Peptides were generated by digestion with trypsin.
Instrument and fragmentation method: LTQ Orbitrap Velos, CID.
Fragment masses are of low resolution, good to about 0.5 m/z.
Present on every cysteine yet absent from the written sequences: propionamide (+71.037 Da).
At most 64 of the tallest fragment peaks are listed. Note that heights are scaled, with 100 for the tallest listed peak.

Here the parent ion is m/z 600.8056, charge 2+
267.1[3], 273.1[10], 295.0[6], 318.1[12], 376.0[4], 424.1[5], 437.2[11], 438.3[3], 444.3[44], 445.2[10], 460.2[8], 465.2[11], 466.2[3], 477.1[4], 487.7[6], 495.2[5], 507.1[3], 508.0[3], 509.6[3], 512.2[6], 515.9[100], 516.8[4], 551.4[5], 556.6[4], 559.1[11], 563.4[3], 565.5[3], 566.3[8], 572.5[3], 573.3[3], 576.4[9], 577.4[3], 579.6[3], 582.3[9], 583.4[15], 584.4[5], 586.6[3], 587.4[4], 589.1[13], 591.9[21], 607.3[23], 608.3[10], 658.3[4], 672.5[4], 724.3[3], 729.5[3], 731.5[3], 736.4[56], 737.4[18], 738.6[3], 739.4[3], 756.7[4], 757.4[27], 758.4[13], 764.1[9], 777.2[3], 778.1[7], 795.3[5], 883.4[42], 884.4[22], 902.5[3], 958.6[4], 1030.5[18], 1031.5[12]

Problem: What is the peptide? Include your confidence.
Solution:
1. VAFFEYPATR (0.99)

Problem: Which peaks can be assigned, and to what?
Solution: 444.3 [y4]; 607.3 [y5]; 736.4 [y6]; 883.4 [y7]; 1030.5 [y8]; 515.9 [y8++]; 318.1 [b3]; 465.2 [b4]; 757.4 [b6]; 739.4 [b6-H2O]; 437.2 [a4]; 566.3 [a5]; 591.9 [precursor-H2O++]; 445.2 [y4 isotope]; 466.2 [b4 isotope]; 608.3 [y5 isotope]; 737.4 [y6 isotope]; 758.4 [b6 isotope]; 884.4 [y7 isotope]; 1031.5 [y8 isotope]

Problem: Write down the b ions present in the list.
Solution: b3, b4 and b6.

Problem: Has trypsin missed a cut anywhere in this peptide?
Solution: None.

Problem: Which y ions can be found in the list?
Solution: y4, y5, y6, y7 and y8.